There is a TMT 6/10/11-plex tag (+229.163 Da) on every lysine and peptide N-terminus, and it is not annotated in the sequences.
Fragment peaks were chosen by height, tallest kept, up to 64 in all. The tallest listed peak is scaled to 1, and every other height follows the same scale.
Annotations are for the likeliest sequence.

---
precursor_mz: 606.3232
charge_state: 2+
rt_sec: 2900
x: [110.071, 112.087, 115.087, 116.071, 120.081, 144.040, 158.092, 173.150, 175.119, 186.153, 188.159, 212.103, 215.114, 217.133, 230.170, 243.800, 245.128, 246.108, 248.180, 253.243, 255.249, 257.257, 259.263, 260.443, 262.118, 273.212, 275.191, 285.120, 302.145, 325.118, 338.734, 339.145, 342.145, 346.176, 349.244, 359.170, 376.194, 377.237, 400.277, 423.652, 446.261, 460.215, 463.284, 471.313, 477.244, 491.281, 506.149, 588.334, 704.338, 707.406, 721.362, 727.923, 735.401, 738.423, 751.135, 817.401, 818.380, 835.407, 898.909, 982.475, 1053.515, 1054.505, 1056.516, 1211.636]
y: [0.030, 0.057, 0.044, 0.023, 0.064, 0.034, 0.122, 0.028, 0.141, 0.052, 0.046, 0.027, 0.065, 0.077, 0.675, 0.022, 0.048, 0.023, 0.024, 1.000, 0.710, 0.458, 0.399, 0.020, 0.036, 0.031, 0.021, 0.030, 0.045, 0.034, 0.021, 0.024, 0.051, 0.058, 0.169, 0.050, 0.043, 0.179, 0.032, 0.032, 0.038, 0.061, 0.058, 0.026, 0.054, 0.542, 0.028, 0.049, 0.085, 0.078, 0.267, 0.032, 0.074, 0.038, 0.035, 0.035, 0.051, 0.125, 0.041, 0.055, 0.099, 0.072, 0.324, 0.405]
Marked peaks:
mz,ion
175.12,y1+ +R
376.19,y4+ +GSG
477.24,y5+ +T
721.36,y7+ +PF
835.41,y8+ +N
377.24,b1+ +F
491.28,b2+ +N
588.33,b3+ +P
735.40,b4+ +F
158.09,y1-NH3+
215.11,y2-NH3+
302.15,y3-NH3+
359.17,y4-NH3+
460.22,y5-NH3+
704.34,y7-NH3+
817.40,y8-H2O+
818.38,y8-NH3+
349.24,a1+
463.28,a2+
707.41,a4+
1211.64,p+
246.11,int. TGS
346.18,int. PFT
112.09,immonium R-NH3
120.08,immonium F
230.17,cleaved tag
Assignment: FNPFTGSGR
Assignment confidence: confident, 99%
Other possibilities: -
Mods: only the fixed ones
Formula: C52[13C]4H83N14[15N]O15
Monoisotopic mass: 1210.6298 Da
Mass error: +1.7 ppm
Intensity explained: 46%
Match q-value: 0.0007
From protein: Uncharacterized protein (KIW84_070281, A0A9D4VH50)
Location: 217-225
Protein's organism: Pisum sativum
Measured neutral mass: 1210.632 Da

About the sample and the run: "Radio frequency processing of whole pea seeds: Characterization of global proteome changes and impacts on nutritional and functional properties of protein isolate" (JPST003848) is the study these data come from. The sample derives from Lathyrus oleraceus subsp. oleraceus. Proteolysis: trypsin. For these measurements the instrument was Q Exactive.